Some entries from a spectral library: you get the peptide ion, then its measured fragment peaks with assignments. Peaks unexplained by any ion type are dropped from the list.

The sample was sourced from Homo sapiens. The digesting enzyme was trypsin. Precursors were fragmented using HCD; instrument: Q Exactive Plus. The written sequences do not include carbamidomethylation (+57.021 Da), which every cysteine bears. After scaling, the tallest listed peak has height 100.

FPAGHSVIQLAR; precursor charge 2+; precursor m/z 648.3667
110.07;34% = imm(H)
120.08;42% = imm(F)
169.10;7% = int PA
175.12;26% = y1
195.09;7% = int GH
217.13;18% = a2
226.12;8% = int PAG
245.13;18% = b2
363.18;8% = int PAGH
373.18;6% = b4
462.28;13% = y8^2
482.25;7% = a5
487.30;11% = y4
490.79;20% = y9^2
510.25;12% = b5
526.31;8% = y10^2
565.83;14% = y11-18^2
574.83;100% = y11^2
600.38;18% = y5
639.37;27% = p-18^2
639.86;28% = p-17^2
699.45;19% = y6
786.48;55% = y7
923.55;22% = y8
980.56;34% = y9
1051.60;44% = y10
Chance of being right: 0.99

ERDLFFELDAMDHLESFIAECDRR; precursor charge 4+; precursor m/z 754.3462
110.07;38% = imm(H)
120.08;100% = imm(F)
166.11;94% = y2^2
175.12;17% = y1
229.12;19% = int DL
511.58;44% = y12^3
549.93;15% = y13^3
583.28;19% = b9^2
617.28;36% = y15^3
617.62;48% = y15^3 isotope
641.80;33% = y10^2
661.33;51% = b5
693.32;38% = y17^3
698.34;33% = y11^2
698.84;39% = y11^2 isotope
749.85;30% = p-18^4
750.10;62% = p-17^4
766.87;80% = y12^2
808.40;47% = b6
824.37;59% = y13^2
824.88;69% = y13^2 isotope
889.91;54% = y14^2
916.92;17% = y15-17^2
925.42;40% = y15^2
937.45;51% = b7
982.94;54% = y16^2
1039.49;21% = y17^2
1165.55;41% = b9
1482.65;17% = b12
Chance of being right: 0.99

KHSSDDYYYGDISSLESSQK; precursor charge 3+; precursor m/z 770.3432
129.10;11% = y1-18
136.08;100% = imm(Y)
147.11;7% = y1
201.12;6% = int IS
266.16;4% = b2
327.13;6% = b6-17^2
336.12;15% = int YGD
362.20;4% = y3
417.18;4% = b7^2
449.24;17% = y4
498.71;10% = b8^2
578.28;17% = y5
580.25;7% = b9^2
608.74;5% = b10^2
666.26;30% = b11^2
670.28;6% = b6
691.37;13% = y6
778.39;24% = y7
833.34;25% = b7
865.43;70% = y8
978.50;7% = y9
996.41;47% = b8
1093.53;8% = y10
1131.48;5% = a9
1150.56;25% = y11
1159.47;4% = b9
1198.50;6% = b10-18
1313.61;11% = y12
1331.51;21% = b11
Chance of being right: 0.99

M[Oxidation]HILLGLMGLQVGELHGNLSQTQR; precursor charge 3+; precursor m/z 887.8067
110.07;20% = imm(H)
175.12;13% = y1
221.10;35% = b2-64
285.10;81% = b2
334.19;24% = b3-64
370.19;10% = a3
398.18;83% = b3
447.27;8% = b4-64
511.27;46% = b4
520.77;18% = y9^2
577.31;11% = y10^2
619.32;12% = y5
624.35;37% = b5
670.34;9% = y12^2
681.37;12% = b6
719.87;11% = y13^2
783.90;9% = y14^2
794.46;14% = b7
866.47;9% = p-64^3
866.81;17% = p-64^3 isotope
868.96;31% = y16^2
881.80;10% = p-18^3
903.47;54% = y8
925.50;12% = b8
934.48;44% = y17^2
982.52;14% = b9
991.01;20% = y18^2
1011.02;12% = y19-17^2
1019.53;98% = y19^2
1040.52;49% = y9
1067.57;10% = y20-17^2
1076.07;47% = y20^2
1076.57;69% = y20^2 isotope
1124.08;9% = y21-17^2
1132.62;100% = y21^2
1153.61;10% = y10
1189.15;45% = y22^2
1339.67;38% = y12
1438.75;13% = y13
1736.89;9% = y16
Chance of being right: 0.99

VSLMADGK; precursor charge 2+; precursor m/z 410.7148
129.10;37% = y1-18
147.11;26% = y1
159.11;71% = a2
186.12;20% = y2-18
187.11;57% = b2
204.13;81% = y2
282.18;14% = b3-18
319.16;20% = y3
390.20;52% = y4
521.24;85% = y5
634.33;90% = y6
721.35;100% = y7
Chance of being right: 0.99